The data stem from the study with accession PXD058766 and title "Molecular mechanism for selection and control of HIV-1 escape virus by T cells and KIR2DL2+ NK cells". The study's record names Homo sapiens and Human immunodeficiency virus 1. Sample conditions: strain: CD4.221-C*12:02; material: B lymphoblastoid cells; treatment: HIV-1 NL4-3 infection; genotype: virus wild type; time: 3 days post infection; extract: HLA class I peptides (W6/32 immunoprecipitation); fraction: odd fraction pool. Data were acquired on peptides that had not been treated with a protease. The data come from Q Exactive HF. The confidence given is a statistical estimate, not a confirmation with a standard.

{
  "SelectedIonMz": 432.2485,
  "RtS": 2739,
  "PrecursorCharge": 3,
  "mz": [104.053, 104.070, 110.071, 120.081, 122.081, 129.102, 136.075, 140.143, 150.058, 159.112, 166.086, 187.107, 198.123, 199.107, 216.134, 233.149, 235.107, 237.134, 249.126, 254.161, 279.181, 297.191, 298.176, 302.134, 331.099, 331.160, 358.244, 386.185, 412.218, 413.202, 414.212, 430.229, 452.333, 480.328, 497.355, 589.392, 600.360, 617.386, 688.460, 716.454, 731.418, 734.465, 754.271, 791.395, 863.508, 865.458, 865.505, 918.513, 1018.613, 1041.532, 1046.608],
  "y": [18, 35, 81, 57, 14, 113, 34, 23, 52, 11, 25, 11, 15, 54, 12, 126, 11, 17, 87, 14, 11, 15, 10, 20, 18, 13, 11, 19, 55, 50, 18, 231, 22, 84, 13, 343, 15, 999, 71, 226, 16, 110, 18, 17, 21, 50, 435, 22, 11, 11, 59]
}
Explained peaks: 150.058 = y1 +M; 249.126 = y2 +V; 386.185 = y3 +H; 865.505 = y7; 216.134 = b2 +KS; 430.229 = b4 +VD; 1046.608 = b9; 198.123 = b2-H2O; 199.107 = b2-NH3; 297.191 = b3-H2O; 298.176 = b3-NH3; 412.218 = b4-H2O; 413.202 = b4-NH3; 1018.613 = a9; 302.134 = internal SVD; 480.328 = internal PRLI; 617.386 = internal PRLIH; 716.454 = internal PRLIHV; 104.053 = imm. M; 110.071 = imm. H
Top candidate: KSVDPRLIHVM
Posterior probability: 0.99
Modified residues: none | Molecular formula: C57H99N17O15S | Precursor error: +0.7 ppm | Explained intensity: 66% | Precursor neutral mass: 1293.724 Da